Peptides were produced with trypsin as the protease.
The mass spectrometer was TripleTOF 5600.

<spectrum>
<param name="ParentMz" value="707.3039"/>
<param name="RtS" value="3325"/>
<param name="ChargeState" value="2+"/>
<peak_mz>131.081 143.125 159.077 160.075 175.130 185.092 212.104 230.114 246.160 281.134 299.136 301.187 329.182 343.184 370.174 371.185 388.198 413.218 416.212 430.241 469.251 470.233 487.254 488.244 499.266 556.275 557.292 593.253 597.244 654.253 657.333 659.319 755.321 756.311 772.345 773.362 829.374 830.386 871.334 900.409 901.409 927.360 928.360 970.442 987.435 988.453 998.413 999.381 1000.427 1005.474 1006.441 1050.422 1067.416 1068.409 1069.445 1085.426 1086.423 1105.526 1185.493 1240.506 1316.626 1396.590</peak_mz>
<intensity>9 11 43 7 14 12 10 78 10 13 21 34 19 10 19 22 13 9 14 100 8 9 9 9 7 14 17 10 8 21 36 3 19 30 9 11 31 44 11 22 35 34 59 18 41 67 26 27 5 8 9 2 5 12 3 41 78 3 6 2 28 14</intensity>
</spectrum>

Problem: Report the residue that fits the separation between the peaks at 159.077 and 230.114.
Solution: Observed difference: 71.037. Matching residue: alanine (A). Residue mass: 71.037.

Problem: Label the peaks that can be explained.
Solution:
| m/z | ion |
|---|---|
| 246.160 | y2 +AR |
| 430.241 | y4 +PS |
| 597.244 | y5 +S[Phospho] |
| 654.253 | y6 +G |
| 755.321 | y7 +T |
| 927.360 | y9 +GD |
| 998.413 | y10 +A |
| 1085.426 | y11 +S |
| 159.077 | b2 +TG |
| 230.114 | b3 +A |
| 329.182 | b4 +V |
| 416.212 | b5 +S |
| 487.254 | b6 +A |
| 413.218 | y4-NH3 |
| 499.266 | y5-H3PO4 |
| 556.275 | y6-H3PO4 |
| 657.333 | y7-H3PO4 |
| 772.345 | y8-H3PO4 |
| 829.374 | y9-H3PO4 |
| 900.409 | y10-H3PO4 |
| 987.435 | y11-H3PO4 |
| 1067.416 | y11-H2O |
| 1068.409 | y11-NH3 |
| 212.104 | b3-H2O |
| 131.081 | a2 |
| 301.187 | a4 |
| 185.092 | int PS |

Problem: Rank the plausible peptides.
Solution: TGAVSAGDTGS[Phospho]PSAR
Posterior probability: 0.99

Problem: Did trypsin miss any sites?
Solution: No missed sites.

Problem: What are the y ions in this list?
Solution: y2, y4, y5, y6, y7, y9, y10 and y11.

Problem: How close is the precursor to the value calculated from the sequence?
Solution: The theoretical value, m/z 707.3039, yields a relative error of 0.0 ppm.